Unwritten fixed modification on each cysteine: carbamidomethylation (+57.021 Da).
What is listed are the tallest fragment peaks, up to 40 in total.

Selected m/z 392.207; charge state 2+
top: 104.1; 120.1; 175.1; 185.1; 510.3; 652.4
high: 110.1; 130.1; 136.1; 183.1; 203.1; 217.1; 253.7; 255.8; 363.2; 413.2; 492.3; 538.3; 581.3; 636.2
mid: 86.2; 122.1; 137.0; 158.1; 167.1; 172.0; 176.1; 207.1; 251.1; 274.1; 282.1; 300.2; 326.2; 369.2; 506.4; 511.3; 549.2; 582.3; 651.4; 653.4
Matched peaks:
* 185.1 = y1 +R[Label:13C(6)15N(4)]
* 300.2 = y2 +D
* 413.2 = y3 +I
* 510.3 = y4 +P
* 255.8 = y4++
* 581.3 = y5 +A
* 652.4 = y6 +A
* 203.1 = b2 +MA
* 274.1 = b3 +A
* 167.1 = y1-H2O
* 492.3 = y4-H2O
* 175.1 = a2
* 86.2 = imm. L/I
* 511.3 = y4 iso1
* 582.3 = y5 iso1
* 653.4 = y6 iso1
First choice: MAAPIDR[Label:13C(6)15N(4)] (firm, 99%)
Formula: C26[13C]6H56N6[15N]4O10S
Calculated mass: 782.3984 Da
Explained intensity: 51%
Bond coverage: 6 of 6
From protein: Heterogeneous nuclear ribonucleoprotein M (HNRNPM, P52272)
Location: 497-503
Precursor neutral mass: 782.399 Da
Order taken from the database: none

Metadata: Source species: Homo sapiens. The mass spectrometer used for acquisition was Orbitrap Fusion. Fragment m/z values are accurate only to about 0.5.